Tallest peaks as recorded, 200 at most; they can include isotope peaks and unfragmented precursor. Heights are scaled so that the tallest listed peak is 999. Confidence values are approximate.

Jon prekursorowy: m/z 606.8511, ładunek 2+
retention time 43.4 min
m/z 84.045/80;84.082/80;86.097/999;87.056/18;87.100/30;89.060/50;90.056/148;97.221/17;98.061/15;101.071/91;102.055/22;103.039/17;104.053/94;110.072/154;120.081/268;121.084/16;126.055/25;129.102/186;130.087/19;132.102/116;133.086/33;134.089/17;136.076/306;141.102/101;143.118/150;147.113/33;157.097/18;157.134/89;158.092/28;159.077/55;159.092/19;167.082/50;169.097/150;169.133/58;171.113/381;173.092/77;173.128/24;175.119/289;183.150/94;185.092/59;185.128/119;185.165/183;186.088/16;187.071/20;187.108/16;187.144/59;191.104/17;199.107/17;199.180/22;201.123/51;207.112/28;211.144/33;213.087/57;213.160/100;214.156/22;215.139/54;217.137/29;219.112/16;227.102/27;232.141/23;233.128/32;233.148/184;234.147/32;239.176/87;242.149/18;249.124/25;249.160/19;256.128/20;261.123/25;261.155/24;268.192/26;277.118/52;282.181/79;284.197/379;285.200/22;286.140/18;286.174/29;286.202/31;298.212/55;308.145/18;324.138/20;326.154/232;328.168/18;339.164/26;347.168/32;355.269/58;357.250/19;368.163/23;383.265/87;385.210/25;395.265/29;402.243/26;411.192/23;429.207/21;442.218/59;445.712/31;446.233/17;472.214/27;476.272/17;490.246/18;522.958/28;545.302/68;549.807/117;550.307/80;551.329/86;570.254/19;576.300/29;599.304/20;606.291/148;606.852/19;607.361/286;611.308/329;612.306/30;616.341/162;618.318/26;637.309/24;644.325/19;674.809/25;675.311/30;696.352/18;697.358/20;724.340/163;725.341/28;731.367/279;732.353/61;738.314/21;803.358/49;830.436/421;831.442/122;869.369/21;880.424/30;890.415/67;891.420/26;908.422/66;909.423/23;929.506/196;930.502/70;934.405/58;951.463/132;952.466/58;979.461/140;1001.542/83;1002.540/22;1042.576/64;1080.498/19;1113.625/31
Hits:
  VALVVDAVVGDR - 0.99
Modified residues: none
Formula: C53H93N15O17
Calculated mass: 1211.6874 Da
Error: +0.2 ppm
From protein: histidine kinase (MXAN_6029, Q1CZK9)
Position in protein: 528-539
Taxon: Myxococcus xanthus
Observed mass: 1211.688 Da
Stretches of unproven order: G10-D11
Peak assignments: 86.097 imm L/I, 87.100 imm L/I iso1, 143.118 a2, 158.092 y1-17, 171.113 b2, 175.119 y1, 284.197 b3, 285.200 b3 iso1, 286.140 internal-VDA, 347.168 y3, 355.269 a4, 383.265 b4, 385.210 internal-VVDA, 429.207 y4-17, 446.233 y4, 545.302 y5, 606.852 precursor^2, 616.341 y6, 731.367 y7, 830.436 y8, 831.442 y8 iso1, 929.506 y9, 930.502 y9 iso1, 1113.625 y11

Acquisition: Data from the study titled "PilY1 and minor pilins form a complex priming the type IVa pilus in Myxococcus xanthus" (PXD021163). Species: Myxococcus xanthus DK 1622. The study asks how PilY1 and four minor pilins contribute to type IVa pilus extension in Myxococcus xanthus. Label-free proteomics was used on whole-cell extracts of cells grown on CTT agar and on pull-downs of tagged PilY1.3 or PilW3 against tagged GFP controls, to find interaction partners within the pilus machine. Recorded for this sample: strain: DK1622 derivative. Proteins were cut into peptides with trypsin. Measured on Q Exactive.